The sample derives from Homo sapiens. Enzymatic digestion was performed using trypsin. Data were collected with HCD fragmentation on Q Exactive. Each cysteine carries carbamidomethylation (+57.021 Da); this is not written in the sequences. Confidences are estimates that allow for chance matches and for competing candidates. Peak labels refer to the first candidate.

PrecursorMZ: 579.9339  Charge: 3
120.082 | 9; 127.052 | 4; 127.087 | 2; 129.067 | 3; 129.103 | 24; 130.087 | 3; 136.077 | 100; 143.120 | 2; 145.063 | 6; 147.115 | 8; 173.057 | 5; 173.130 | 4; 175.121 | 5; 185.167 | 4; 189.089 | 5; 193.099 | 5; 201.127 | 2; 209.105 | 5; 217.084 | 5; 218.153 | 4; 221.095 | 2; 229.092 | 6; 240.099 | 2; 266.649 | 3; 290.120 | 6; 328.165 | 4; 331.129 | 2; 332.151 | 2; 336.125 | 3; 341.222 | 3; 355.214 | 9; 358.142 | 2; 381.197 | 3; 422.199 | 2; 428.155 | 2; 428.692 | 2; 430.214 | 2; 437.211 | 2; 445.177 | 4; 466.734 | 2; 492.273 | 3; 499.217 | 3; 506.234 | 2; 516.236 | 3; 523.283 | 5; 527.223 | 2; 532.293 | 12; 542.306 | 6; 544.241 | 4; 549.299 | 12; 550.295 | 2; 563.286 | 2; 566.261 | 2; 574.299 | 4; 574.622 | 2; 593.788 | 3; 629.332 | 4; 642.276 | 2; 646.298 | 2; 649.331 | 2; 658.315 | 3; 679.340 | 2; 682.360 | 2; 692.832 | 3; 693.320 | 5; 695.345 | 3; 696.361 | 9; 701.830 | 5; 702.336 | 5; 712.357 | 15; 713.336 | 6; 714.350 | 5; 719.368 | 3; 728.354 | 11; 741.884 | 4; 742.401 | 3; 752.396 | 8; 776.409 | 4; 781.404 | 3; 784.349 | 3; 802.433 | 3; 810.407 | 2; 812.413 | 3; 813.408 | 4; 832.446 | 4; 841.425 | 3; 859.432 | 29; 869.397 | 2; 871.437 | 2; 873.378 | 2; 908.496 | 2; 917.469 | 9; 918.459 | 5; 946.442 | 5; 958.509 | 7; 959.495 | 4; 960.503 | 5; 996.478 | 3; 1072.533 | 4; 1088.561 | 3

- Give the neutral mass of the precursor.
  Take the m/z, subtract 1.00728, multiply what remains by 3, and you get 1736.780 Da.

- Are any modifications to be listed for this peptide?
  No, none to report.

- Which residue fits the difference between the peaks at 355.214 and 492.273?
  A difference of 137.059 is observed; it matches histidine (H), residue mass 137.059.

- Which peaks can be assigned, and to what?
  147.115 is y1 +K, 218.153 is y2 +A, 355.214 is y3 +H, 492.273 is y4 +H, 549.299 is y5 +G, 712.357 is y6 +Y, 859.432 is y7 +F, 430.214 is y7^2+, 958.509 is y8 +V, 1072.533 is y9 +N, 593.788 is y10^2+ +N, 658.315 is y11^2+ +E, 701.830 is y12^2+ +S, 173.057 is b2 +DG, 336.125 is b3 +Y, 129.103 is y1-H2O, 130.087 is y1-NH3, 201.127 is y2-NH3, 695.345 is y6-NH3, 692.832 is y12-H2O^2+, 693.320 is y12-NH3^2+, 145.063 is a2, 869.397 is precursor^2+, 189.089 is internal-SE-CO, 193.099 is internal-GY-CO, 209.105 is internal-HA, 217.084 is internal-SE, 221.095 is internal-GY, 328.165 is internal-NNV, 331.129 is internal-SEN, 332.151 is internal-GHH, 358.142 is internal-ENN, 120.082 is imm(F), 136.077 is imm(Y), 702.336 is y12^2+ 13C

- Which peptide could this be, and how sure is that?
  DGYSENNVFYGHHAK (prob. 99%)

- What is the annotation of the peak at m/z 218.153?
  The m/z 218.153 peak is y2, meaning the last 2 residues (AK), charge 1+.

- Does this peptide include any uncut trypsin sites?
  None were missed.

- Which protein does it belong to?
  WD repeat-containing protein 1 (WDR1, O75083), residues 520 to 534.